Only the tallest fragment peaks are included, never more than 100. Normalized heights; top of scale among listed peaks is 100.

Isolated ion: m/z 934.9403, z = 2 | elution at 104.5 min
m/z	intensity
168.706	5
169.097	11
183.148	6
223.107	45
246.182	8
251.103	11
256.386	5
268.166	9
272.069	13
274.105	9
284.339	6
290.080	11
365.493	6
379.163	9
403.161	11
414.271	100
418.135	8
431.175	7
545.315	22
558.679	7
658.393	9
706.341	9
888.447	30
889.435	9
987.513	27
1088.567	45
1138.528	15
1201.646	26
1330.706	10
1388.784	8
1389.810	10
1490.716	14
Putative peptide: SYQC(cam)ELTVDDIMPAVK
Chance of being right: 0.99
Modifications: carbamidomethylation on C4 | Formula: C80H129N19O28S2 | Calculated mass: 1867.8696 Da | Precursor mass error: -1.9 ppm | Bond coverage: 11 of 15 | From protein: Potassium voltage-gated channel subfamily KQT member 4 (KCNQ4, P56696) | Order not shown by the fragments: S1-Y2, P13-A14, V15-K16
Fragment ions: 246.182: y2+, 414.271: y4+, 545.315: y5+, 658.393: y6+, 888.447: y8+, 987.513: y9+, 1088.567: y10+, 1201.646: y11+, 1330.706: y12+, 1490.716: y13+, 251.103: b2+, 379.163: b3+, 223.107: a2+, 169.097: internal-PA, 268.166: internal-PAV, 272.069: internal-C(cam)E-H2O, 290.080: internal-C(cam)E, 431.175: internal-TVDD

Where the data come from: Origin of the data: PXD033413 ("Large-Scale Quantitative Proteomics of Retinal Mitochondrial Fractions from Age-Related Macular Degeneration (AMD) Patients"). The biological material was derived from Homo sapiens. Sample details: material: retinal pigment epithelium, organelle-enriched fraction; clinical group: no AMD (Minnesota Grading System stage 1). Cleavage enzyme: trypsin. Spectra were acquired on Orbitrap Fusion Lumos.